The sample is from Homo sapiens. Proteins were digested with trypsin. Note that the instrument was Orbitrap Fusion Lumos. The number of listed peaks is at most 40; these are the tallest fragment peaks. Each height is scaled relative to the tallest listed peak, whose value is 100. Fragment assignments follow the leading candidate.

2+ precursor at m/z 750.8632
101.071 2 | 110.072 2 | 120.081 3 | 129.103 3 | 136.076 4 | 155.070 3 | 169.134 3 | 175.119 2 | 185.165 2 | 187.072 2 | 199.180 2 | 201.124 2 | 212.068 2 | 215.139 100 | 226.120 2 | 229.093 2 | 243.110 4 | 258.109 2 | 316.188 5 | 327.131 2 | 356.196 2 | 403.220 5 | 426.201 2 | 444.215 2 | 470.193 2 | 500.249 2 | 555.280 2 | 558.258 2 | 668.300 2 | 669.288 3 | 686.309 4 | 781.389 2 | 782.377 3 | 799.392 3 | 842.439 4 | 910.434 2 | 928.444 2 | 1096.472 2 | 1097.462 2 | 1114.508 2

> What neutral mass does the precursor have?
1499.712 Da, obtained as 2 × (m/z − 1.00728).

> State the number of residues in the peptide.
Its length is 15 residues.

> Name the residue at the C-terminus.
Valine, i.e. V.

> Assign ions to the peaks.
mz,ion
215.139,y2 +PV
316.188,y3 +T
187.072,b2 +AD
444.215,b5 +GTV
558.258,b6 +N
686.309,b7 +Q
799.392,b8 +I
928.444,b9 +E
1114.508,b11 +GE
555.280,y6-H2O
327.131,b4-H2O
426.201,b5-H2O
668.300,b7-H2O
669.288,b7-NH3
781.389,b8-H2O
782.377,b8-NH3
910.434,b9-H2O
1096.472,b11-H2O
1097.462,b11-NH3
201.124,int. TV
243.110,int. NQ
258.109,int. GEA
356.196,int. NQI
101.071,Q immonium

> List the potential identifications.
ADGTVNQIEGEATPV
ID confidence: confident

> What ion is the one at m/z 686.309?
Ion: b7. m/z: 686.309. Corresponds to the first 7 residues (ADGTVNQ), charge 1+.

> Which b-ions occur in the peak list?
b2, b5, b6, b7, b8, b9 and b11.